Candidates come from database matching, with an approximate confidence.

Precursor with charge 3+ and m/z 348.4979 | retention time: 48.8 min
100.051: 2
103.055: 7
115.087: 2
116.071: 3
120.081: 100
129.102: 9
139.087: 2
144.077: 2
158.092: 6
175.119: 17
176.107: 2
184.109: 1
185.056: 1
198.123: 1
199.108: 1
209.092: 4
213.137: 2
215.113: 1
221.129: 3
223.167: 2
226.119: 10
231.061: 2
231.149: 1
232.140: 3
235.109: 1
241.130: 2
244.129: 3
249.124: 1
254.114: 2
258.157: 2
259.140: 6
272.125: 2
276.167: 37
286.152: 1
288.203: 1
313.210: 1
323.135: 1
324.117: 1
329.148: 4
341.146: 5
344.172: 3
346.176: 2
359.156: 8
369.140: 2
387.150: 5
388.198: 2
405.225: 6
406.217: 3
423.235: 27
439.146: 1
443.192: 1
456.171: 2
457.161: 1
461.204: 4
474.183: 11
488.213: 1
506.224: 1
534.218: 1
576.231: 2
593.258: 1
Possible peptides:
1) DKDDFFTR (confidence 0.99)
Mods: none | Molecular formula: C46H66N12O16 | Share of listed intensity explained: 73% | Cleavages seen: 6 of 7 | Measured neutral mass: 1042.472 Da | Order not shown by the fragments: D1-K2
What each peak is:
| m/z | ion |
|---|---|
| 120.081 | immonium F |
| 158.092 | y1-NH3 |
| 175.119 | y1 |
| 221.129 | internal FT-CO |
| 226.119 | b2-H2O |
| 231.061 | internal DD |
| 244.129 | b2 |
| 249.124 | internal FT |
| 258.157 | y2-H2O |
| 259.140 | y2-NH3 |
| 276.167 | y2 |
| 341.146 | b3-H2O |
| 359.156 | b3 |
| 405.225 | y3-H2O |
| 423.235 | y3 |
| 456.171 | b4-H2O |
| 457.161 | b4-NH3 |
| 474.183 | b4 |
| 506.224 | internal KDDF |

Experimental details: The protease used was trypsin. Mass spectrometer used: Q Exactive HF.